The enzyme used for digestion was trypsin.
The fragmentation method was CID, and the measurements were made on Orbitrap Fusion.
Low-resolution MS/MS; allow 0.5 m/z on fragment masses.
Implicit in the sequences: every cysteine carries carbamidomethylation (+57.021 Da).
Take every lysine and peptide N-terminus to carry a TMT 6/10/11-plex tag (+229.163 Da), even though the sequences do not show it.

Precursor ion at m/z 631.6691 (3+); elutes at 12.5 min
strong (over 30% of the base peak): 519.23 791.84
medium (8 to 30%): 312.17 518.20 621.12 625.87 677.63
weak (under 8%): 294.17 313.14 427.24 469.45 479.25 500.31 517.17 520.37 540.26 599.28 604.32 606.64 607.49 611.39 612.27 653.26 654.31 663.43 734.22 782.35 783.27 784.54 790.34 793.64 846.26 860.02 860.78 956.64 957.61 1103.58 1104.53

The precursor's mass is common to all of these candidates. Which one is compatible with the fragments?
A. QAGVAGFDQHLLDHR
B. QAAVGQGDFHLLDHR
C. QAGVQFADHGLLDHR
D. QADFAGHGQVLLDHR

Selected: B, QAAVGQGDFHLLDHR.

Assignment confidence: very high, 99%
Matched peaks: 294.17 -> y2-H2O, 312.17 -> y2, 469.45 -> y7²⁺, 500.31 -> b3, 518.20 -> y8-NH3²⁺ or y8-H2O²⁺, 540.26 -> y4, 599.28 -> b4, 621.12 -> b10²⁺, 625.87 -> prec-H2O³⁺, 653.26 -> y5, 677.63 -> b11²⁺, 734.22 -> b12²⁺, 791.84 -> b13²⁺, 956.64 -> b8, 957.61 -> b8 M+1, 1103.58 -> b9, 1104.53 -> b9 M+1